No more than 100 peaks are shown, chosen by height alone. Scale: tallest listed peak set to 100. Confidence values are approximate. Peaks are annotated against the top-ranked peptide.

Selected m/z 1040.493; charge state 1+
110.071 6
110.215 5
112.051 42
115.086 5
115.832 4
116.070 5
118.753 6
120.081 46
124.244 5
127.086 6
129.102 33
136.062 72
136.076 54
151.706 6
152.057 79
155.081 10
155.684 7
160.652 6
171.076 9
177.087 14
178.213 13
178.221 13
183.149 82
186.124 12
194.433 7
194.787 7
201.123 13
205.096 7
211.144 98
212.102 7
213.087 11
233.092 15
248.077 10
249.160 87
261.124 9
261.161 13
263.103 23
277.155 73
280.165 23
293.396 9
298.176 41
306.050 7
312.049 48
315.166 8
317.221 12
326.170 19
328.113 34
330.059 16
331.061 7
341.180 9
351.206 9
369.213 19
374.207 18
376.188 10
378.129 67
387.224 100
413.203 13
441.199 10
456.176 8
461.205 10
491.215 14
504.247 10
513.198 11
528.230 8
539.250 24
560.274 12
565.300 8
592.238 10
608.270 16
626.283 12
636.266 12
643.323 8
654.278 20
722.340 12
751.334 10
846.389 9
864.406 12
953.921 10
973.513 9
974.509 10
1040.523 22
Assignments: 120.081 = imm(F); 136.076 = imm(Y); 177.087 = y2; 249.160 = a2; 277.155 = b2; 280.165 = internal PLS-H2O; 298.176 = internal PLS; 326.170 = internal DPL; 328.113 = internal DDP; 369.213 = y4-H2O; 376.188 = internal LFD; 378.129 = internal FDD; 387.224 = y4; 413.203 = internal DPLS; 441.199 = internal DDPL; 491.215 = internal LFDD; 539.250 = b4; 626.283 = a5; 636.266 = b5-H2O; 654.278 = b5; 751.334 = b6; 864.406 = b7
Rank 1: YLFDDPLSA
Est. probability: 0.99
Mods: none; Molecular formula: C49H69N9O16; Calculated monoisotopic mass: 1039.4862 Da; Bonds covered: 5 of 8; Organism: Homo sapiens; Order taken from the database: Y1-L2, F3-D4, S8-A9

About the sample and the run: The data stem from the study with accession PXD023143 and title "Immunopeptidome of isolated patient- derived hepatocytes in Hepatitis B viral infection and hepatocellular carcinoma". Sample origin: Homo sapiens. Sample details: extract: HLA-I bound peptides (immunoprecipitation). No protease was used to prepare these peptides. Spectra from Orbitrap Fusion Lumos, fragmentation method HCD.